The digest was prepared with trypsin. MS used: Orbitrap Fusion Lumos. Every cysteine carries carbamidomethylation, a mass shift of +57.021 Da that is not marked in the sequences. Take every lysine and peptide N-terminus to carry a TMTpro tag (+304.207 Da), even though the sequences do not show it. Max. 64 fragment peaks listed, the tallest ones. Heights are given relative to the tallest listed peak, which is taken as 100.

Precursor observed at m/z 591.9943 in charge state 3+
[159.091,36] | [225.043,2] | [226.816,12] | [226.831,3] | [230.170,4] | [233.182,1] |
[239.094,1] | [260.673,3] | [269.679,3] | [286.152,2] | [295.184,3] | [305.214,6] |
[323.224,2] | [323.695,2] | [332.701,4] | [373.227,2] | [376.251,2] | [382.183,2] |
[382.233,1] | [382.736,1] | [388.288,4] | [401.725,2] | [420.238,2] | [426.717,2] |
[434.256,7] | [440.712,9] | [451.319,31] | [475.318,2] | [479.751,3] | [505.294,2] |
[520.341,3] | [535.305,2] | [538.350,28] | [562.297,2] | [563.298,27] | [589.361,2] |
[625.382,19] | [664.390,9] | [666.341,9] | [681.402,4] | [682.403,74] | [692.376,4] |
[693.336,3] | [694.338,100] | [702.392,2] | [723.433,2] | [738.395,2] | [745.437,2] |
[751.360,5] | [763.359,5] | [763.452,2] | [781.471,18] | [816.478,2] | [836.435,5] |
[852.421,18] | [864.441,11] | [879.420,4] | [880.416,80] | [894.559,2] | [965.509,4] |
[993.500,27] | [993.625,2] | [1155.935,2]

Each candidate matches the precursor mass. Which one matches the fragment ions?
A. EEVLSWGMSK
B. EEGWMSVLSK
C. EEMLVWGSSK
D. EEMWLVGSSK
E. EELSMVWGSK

Answer: D, EEMWLVGSSK. In terms of matched b and y ions, the counts are 5 for A, 5 for B, 8 for C, 12 for D and 5 for E.

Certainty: 99%
Fragment annotation:
  159.091 immonium W
  260.673 y2-H2O²⁺
  269.679 y2²⁺
  305.214 cleaved tag
  332.701 y4-H2O²⁺
  382.233 y5-H2O²⁺
  434.256 b1
  451.319 y1
  520.341 y2-H2O
  535.305 a2
  538.350 y2
  563.298 b2
  625.382 y3
  664.390 y4-H2O
  666.341 a3
  682.403 y4
  694.338 b3
  781.471 y5
  852.421 a4
  880.416 b4
  894.559 y6
  965.509 a5
  993.500 b5